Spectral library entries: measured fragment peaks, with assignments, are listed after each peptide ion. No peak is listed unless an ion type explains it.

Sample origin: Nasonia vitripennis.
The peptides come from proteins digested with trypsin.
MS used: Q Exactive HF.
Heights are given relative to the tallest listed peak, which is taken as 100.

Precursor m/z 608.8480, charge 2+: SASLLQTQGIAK
84.045 <8> imm. Q-NH3
84.081 <36> imm. K-NH3
86.097 <100> imm. L/I
101.071 <14> imm. Q
129.102 <90> y1-H2O
130.086 <10> y1-NH3
131.081 <26> a2
147.112 <27> y1
159.076 <32> b2
200.138 <9> y2-H2O
201.123 <25> y2-NH3
218.149 <24> y2
228.097 <37> b3-H2O
242.148 <11> GIA internal
246.107 <37> b3
331.195 <4> a4
341.181 <33> b4-H2O
359.192 <13> b4
388.254 <12> y4
429.754 <4> y8²⁺
516.308 <9> y5
617.359 <27> y6
727.402 <8> y7-H2O
728.397 <20> y7-NH3
745.417 <42> y7
858.501 <48> y8
971.575 <10> y9
1058.617 <12> y10
Probability: 0.99

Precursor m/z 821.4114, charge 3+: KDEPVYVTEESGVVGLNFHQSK
183.114 <5> VT-H2O internal
200.139 <23> LN-CO internal
201.124 <6> VT internal
226.119 <7> b2-H2O
228.134 <17> LN internal
231.098 <7> TE internal
234.145 <11> y2
244.130 <8> b2
266.126 <6> HQ internal
342.131 <5> DEP internal
345.178 <9> a3
360.140 <7> TEE internal
360.192 <6> PVY internal
362.203 <16> y3
373.165 <12> b3
465.742 <17> y8²⁺
499.262 <20> y4
515.279 <15> y9²⁺
569.289 <21> b5
646.326 <29> y5
658.805 <11> b12-H2O²⁺
667.815 <7> b12²⁺
732.365 <30> b6
760.374 <27> y6
803.429 <14> a7
815.410 <6> precursor-H2O³⁺
816.400 <9> y15²⁺
831.426 <35> b7
873.455 <18> y7
912.471 <6> y8-H2O
913.458 <12> y8-NH3
930.478 <100> y8
947.485 <15> y17²⁺
1012.520 <7> y9-NH3
1029.549 <74> y9
1045.536 <7> y19²⁺
1061.521 <22> b9
1128.615 <11> y10
1185.632 <18> y11
1190.563 <14> b10
1272.670 <16> y12
1277.610 <6> b11
1316.614 <10> b12-H2O
1334.609 <43> b12
1401.710 <9> y13
1415.670 <6> b13-H2O
1433.679 <23> b13
1631.816 <7> y15
Probability: 0.99

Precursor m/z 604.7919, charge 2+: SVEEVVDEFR
84.045 <16> imm. E-H2O
102.055 <22> imm. E
120.081 <100> imm. F
159.112 <72> a2
175.119 <40> y1
187.107 <35> b2
316.151 <4> b3
322.186 <19> y2
340.147 <4> VEE-H2O internal
358.159 <3> VEE internal
445.194 <10> b4
451.227 <11> y3
566.253 <22> y4
665.321 <31> y5
764.396 <23> y6
893.435 <23> y7
1004.465 <4> y8-H2O
1022.479 <27> y8
Probability: 0.99